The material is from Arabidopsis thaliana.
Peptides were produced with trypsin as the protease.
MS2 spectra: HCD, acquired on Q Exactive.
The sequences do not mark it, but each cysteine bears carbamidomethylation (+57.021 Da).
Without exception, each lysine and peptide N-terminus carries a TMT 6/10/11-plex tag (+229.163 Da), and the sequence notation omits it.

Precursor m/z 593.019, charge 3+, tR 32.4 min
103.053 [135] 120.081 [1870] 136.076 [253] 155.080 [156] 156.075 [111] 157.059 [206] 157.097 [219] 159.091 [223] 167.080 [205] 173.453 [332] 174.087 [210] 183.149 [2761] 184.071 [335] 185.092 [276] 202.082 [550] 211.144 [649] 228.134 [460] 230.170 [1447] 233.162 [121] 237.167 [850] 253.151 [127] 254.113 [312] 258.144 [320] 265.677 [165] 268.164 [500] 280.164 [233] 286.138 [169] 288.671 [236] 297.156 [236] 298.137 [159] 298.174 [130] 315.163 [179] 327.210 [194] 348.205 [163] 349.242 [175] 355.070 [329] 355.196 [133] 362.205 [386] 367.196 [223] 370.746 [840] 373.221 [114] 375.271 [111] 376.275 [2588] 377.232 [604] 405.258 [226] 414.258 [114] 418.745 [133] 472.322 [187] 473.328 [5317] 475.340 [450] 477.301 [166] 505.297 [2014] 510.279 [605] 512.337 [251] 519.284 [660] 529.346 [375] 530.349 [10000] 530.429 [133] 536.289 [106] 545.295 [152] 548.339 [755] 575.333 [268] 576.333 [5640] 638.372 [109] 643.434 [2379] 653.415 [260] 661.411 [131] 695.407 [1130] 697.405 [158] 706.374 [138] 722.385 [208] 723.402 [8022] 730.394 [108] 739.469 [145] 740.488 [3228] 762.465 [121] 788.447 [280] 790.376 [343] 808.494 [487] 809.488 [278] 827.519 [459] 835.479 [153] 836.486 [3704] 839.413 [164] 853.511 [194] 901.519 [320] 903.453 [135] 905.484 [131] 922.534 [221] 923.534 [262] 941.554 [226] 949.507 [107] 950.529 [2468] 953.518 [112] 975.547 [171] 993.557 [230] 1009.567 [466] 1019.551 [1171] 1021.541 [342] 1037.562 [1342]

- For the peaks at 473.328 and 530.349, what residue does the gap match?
  Measured gap 57.021 versus residue mass 57.021: a match to glycine (G).

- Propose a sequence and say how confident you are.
  1) FQAFLNSPIGPK (very strong, 99%)

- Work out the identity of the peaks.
    376.275 y1
  473.328 y2
  237.167 y2²⁺
  530.349 y3
  265.677 y3²⁺
  643.434 y4
  740.488 y5
  370.746 y5²⁺
  827.519 y6
  414.258 y6²⁺
  941.554 y7
  505.297 b2
  576.333 b3
  723.402 b4
  836.486 b5
  950.529 b6
  1037.562 b7
  512.337 y3-H2O
  405.258 y6-H2O²⁺
  706.374 b4-NH3
  1019.551 b7-H2O
  349.242 a1
  477.301 a2
  548.339 a3
  695.407 a4
  808.494 a5
  922.534 a6
  1009.567 a7
  155.080 int. GP
  157.097 int. SP-CO
  167.080 int. SP-H2O
  174.087 int. NS-CO
  183.149 int. PI-CO
  184.071 int. NS-H2O
  185.092 int. SP
  202.082 int. NS
  211.144 int. PI
  228.134 int. LN
  268.164 int. PIG
  280.164 int. SPI-H2O
  298.174 int. SPI
  355.196 int. SPIG
  120.081 imm F
  230.170 whole tag